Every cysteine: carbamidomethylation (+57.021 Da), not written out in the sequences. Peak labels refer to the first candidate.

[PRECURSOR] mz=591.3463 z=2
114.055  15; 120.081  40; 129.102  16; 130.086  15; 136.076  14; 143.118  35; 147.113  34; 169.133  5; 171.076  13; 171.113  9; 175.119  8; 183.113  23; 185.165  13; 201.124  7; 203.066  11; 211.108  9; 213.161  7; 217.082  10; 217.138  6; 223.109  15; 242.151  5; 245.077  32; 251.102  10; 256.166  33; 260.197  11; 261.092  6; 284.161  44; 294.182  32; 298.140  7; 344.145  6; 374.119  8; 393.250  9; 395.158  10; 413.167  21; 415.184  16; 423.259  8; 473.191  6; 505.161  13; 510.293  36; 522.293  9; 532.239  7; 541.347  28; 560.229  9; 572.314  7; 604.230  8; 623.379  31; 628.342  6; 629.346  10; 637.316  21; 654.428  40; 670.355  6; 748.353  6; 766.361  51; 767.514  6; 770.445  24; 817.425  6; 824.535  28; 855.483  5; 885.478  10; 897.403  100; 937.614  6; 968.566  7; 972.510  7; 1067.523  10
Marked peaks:
m/z 175.119: y1 +R
m/z 541.347: y5
m/z 654.428: y6 +L
m/z 767.514: y7 +I
m/z 824.535: y8 +G
m/z 937.614: y9 +L
m/z 245.077: b2 +DE
m/z 415.184: b4 +LG
m/z 217.082: a2
Peptide: DELGILGPVIR, probability 99%
Chemical formula: C53H92N14O16 | Precursor mass error: -3.0 ppm | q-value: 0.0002 | Order not shown by the fragments: D1-E2, G7-I10

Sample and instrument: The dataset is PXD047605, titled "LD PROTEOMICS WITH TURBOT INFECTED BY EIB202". The biological source of the sample is Scophthalmus maximus. Sample details: material: liver lipid droplets; time: 48 hours post-injection; treatment: PBS injection (control). Enzymatic digestion was performed using trypsin. The fragmentation method was HCD, and the measurements were made on Q Exactive HF.